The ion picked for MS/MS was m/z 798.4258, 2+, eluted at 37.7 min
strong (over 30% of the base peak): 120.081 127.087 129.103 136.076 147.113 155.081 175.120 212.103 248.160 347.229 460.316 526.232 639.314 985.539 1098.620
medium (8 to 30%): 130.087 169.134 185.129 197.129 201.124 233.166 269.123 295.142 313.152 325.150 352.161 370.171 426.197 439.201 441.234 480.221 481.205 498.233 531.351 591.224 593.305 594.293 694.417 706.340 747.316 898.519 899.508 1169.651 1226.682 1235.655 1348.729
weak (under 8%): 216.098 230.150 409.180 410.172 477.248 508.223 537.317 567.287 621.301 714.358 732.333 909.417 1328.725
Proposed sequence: GPNTGALSGFYAIVTK, 99%
Modifications: none
Elemental formula: C73H114N18O22
Theoretical neutral mass: 1594.8355 Da
Precursor mass error: +1.0 ppm
Share of listed intensity explained: 71%
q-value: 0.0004
Protein match: EIF3-interacting protein-like protein (LMXM_36_0250, E9ASE2)
Observed mass: 1594.837 Da
Residues the ladder does not order: G1-P2, S8-F10
Assigned peaks:
| m/z | ion |
|---|---|
| 120.08 | immonium F |
| 127.09 | a_2 |
| 129.10 | y_1-H2O |
| 130.09 | y_1-NH3 |
| 136.08 | immonium Y |
| 147.11 | y_1 |
| 155.08 | b_2 |
| 185.13 | internal-AL |
| 201.12 | internal-LS |
| 212.10 | internal-PN |
| 216.10 | internal-NT |
| 230.15 | y_2-H2O |
| 248.16 | y_2 |
| 269.12 | b_3 |
| 295.14 | internal-PNT-H2O |
| 313.15 | internal-PNT |
| 347.23 | y_3 |
| 352.16 | b_4-H2O |
| 370.17 | b_4 |
| 409.18 | b_5-H2O |
| 410.17 | b_5-NH3 |
| 439.20 | internal-GFYA |
| 460.32 | y_4 |
| 480.22 | b_6-H2O |
| 481.21 | b_6-NH3 |
| 498.23 | b_6 |
| 531.35 | y_5 |
| 593.31 | b_7-H2O |
| 594.29 | b_7-NH3 |
| 694.42 | y_6 |
| 985.54 | y_9 |
| 1098.62 | y_10 |
| 1169.65 | y_11 |
| 1226.68 | y_12 |

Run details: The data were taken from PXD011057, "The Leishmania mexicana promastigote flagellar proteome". Sample species: Leishmania mexicana MHOM/GT/2001/U1103. Enzymatic digestion was performed using trypsin. MS instrument: Q Exactive.